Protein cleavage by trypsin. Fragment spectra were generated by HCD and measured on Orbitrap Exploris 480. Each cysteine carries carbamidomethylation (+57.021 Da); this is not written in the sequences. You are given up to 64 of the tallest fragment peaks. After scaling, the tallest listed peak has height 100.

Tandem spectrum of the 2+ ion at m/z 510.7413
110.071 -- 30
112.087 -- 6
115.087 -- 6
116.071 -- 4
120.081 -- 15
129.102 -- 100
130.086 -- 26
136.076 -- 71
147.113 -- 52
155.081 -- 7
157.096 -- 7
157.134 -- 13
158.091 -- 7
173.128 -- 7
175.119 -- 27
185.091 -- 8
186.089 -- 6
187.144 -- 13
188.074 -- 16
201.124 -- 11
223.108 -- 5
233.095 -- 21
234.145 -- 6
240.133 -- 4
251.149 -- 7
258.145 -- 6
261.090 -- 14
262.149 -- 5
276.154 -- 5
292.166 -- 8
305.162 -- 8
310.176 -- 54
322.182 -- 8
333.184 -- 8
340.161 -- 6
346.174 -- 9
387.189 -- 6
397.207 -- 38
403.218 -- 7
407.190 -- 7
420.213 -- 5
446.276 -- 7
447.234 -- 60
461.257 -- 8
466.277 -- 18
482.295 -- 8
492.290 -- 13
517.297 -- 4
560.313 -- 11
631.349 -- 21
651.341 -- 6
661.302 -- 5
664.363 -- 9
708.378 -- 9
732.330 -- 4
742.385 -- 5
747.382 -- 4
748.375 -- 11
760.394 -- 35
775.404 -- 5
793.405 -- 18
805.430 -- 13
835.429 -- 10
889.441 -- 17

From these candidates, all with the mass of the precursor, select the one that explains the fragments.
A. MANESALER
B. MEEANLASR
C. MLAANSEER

B = MEEANLASR.

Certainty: 0.99
Fragment assignments: 112.087 immonium R-NH3 | 158.091 y1-NH3 | 175.119 y1 | 233.095 a2 | 261.090 b2 | 262.149 y2 | 333.184 y3 | 446.276 y4 | 560.313 y5 | 631.349 y6 | 742.385 y7-H2O | 760.394 y7 | 889.441 y8